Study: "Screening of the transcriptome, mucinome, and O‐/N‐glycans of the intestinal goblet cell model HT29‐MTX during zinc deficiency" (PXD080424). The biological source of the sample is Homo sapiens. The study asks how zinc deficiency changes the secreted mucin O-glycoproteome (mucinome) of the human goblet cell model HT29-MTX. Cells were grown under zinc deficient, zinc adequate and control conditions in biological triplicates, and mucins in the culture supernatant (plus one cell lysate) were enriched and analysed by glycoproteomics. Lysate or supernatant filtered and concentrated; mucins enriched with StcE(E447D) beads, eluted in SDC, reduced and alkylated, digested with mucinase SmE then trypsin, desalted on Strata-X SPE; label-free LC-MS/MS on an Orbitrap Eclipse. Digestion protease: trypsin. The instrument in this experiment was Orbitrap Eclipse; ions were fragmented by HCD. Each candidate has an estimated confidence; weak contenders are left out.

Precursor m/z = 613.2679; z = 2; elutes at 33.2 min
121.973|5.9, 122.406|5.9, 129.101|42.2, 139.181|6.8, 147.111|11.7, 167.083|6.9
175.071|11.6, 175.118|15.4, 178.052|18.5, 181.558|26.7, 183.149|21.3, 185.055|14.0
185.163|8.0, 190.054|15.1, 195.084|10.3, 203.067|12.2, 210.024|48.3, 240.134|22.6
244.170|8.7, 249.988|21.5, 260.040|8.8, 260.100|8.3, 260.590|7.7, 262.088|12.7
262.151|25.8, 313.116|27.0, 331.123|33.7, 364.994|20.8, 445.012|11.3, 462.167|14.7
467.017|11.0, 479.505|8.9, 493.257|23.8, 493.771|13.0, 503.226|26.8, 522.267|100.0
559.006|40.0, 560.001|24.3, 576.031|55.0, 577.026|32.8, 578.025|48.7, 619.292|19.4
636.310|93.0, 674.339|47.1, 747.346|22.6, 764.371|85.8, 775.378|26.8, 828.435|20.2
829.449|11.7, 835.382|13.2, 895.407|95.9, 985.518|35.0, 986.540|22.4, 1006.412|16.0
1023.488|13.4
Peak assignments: 175.118: y1 +R; 262.151: y2 +S; 522.267: y4 +PY; 636.310: y5 +N; 764.371: y6 +Q; 895.407: y7 +M; 203.067: b2 +DS; 331.123: b3 +Q; 462.167: b4 +M; 619.292: y5-17; 747.346: y6-17; 503.226: y8-18(2+); 185.055: b2-18; 313.116: b3-18; 175.071: a2
Call: DSQMQNPYSR [99%]
Modified residues: none; Theoretical neutral mass: 1224.5193 Da; Mass error: +1.6 ppm; Explained intensity: 42%; Protein: Mucin-13 (MUC13, Q9H3R2); Species: Homo sapiens; Order not fixed by the main ion series: D1-S2, P7-Y8